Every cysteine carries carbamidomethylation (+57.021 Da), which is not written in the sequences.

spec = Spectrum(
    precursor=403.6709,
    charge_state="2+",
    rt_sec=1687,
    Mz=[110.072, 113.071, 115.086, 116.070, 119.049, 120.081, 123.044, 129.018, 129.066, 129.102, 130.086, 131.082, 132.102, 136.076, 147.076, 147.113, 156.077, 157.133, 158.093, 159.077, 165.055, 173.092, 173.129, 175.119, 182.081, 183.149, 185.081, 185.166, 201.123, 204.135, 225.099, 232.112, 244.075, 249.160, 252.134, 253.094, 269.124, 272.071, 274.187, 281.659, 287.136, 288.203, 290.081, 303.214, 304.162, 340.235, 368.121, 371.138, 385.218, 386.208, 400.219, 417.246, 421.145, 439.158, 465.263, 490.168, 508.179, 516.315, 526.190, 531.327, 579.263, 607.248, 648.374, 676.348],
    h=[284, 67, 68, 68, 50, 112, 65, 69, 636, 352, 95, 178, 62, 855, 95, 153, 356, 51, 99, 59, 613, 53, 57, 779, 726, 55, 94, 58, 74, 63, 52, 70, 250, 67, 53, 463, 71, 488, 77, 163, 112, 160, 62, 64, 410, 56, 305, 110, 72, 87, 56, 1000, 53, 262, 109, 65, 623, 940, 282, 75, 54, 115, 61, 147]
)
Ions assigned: 182.081 -> y1 | 253.094 -> b2 | 368.121 -> b3 | 439.158 -> b4 | 526.190 -> b5 | 421.145 -> b4-H2O | 508.179 -> b5-H2O | 607.248 -> b6-H2O | 225.099 -> a2 | 110.072 -> imm. H | 136.076 -> imm. Y
Suggested sequence: DHDASVY (confidence 98%)
Calculated mass: 805.3242 Da | Precursor error: +3.7 ppm | Intensity explained: 30% | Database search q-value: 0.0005 | From protein: Sarcosine dehydrogenase, mitochondrial isoform X1 (sardh, A0AC58GJ37) | Position in protein: 309-315 | Taxon: Danio rerio | Cleavage: one end was not made by the enzyme

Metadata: organism=Danio rerio. Recorded for this sample: material: gut; genotype: wild type. Digestion enzyme: trypsin. Acquisition details: instrument Orbitrap Exploris 480, fragmentation HCD.